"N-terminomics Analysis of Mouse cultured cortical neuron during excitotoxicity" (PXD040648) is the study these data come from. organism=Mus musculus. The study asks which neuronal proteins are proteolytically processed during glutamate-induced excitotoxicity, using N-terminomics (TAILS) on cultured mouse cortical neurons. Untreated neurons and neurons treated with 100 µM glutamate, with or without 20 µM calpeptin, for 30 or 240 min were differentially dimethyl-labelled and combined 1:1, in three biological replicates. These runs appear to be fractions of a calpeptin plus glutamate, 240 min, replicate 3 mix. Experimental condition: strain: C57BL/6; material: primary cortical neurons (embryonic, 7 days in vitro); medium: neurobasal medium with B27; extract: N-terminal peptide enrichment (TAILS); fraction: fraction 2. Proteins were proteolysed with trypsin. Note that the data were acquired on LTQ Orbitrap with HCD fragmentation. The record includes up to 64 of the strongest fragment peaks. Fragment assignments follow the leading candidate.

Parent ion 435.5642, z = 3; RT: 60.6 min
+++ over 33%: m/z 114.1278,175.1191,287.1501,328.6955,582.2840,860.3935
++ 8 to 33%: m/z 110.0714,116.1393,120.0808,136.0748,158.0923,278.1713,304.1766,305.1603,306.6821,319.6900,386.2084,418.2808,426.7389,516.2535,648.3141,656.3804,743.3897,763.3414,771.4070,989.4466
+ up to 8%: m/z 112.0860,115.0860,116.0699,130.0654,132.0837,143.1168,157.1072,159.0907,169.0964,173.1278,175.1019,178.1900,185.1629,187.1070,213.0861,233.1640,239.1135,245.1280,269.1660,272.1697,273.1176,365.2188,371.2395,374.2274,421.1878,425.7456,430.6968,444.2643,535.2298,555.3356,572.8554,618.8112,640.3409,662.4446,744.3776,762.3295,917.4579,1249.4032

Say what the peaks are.
| m/z | ion |
|---|---|
| 175.1191 | y1 +R |
| 421.1878 | y3 +MD |
| 535.2298 | y4 +N |
| 648.3141 | y5 +L |
| 763.3414 | y6 +D |
| 860.3935 | y7 +P |
| 430.6968 | y7++ |
| 582.2840 | y9++ +FR |
| 157.1072 | y1-H2O |
| 158.0923 | y1-NH3 |
| 273.1176 | y2-NH3 |
| 640.3409 | b5-NH3 |
| 114.1278 | a1 |
| 213.0861 | int PD |
| 304.1766 | int FR |
| 516.2535 | int FRPD |
| 112.0860 | Imm-R-NH3 |
| 120.0808 | Imm-F |

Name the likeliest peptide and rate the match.
(me2)-LFRPDLNMDR (90%)

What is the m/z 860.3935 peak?
It is y7 at m/z 860.3935: the last 7 residues (PDLNMDR), charge 1+.